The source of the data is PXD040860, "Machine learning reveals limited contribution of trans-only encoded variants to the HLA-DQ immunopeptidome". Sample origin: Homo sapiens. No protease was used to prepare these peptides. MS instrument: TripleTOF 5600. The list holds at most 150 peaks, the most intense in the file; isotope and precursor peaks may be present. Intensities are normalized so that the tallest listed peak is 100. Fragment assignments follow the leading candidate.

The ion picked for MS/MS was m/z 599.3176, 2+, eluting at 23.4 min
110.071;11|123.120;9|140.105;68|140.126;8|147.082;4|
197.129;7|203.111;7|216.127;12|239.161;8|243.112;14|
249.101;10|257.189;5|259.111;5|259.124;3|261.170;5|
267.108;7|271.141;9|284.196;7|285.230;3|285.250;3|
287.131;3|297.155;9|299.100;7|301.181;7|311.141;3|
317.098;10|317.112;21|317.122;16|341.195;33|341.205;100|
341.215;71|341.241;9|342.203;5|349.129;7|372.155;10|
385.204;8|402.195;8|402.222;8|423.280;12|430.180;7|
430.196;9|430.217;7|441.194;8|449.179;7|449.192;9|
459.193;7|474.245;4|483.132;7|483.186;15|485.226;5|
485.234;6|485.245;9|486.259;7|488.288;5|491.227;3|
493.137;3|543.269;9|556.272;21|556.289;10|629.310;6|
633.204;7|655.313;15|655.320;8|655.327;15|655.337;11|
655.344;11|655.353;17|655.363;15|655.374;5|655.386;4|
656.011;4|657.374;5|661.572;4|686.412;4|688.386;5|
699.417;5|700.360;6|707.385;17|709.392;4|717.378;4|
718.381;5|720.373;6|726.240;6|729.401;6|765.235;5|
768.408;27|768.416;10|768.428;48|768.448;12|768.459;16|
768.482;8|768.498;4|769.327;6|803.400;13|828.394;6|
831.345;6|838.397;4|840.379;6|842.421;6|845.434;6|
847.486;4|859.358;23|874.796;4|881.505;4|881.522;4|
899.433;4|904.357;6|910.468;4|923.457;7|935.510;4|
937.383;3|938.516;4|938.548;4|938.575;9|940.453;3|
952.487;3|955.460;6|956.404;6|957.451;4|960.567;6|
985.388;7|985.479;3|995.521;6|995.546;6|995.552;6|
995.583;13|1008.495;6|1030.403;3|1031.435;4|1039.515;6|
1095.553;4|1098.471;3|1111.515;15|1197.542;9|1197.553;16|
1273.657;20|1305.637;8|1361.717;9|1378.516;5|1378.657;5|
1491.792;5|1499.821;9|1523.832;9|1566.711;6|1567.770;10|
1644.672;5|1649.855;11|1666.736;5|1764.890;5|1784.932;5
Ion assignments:
243.112,y_2 +HS
372.155,y_3 +E
485.234,y_4 +I
556.272,y_5 +A
655.344,y_6 +V
768.428,y_7 +I
881.505,y_8 +I
938.548,y_9 +G
995.552,y_10 +G
317.112,b_4
430.196,b_5 +I
543.269,b_6 +I
299.100,b_4-H2O
110.071,H immonium
Sequence: DSGGIIVAIEHS (strong)
Calculated mass: 1196.6037 Da
Precursor error: +14.1 ppm
Matched intensity: 13%
Cleavages seen: 9 of 11
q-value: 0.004
Protein's organism: Homo sapiens
Precursor neutral mass: 1196.621 Da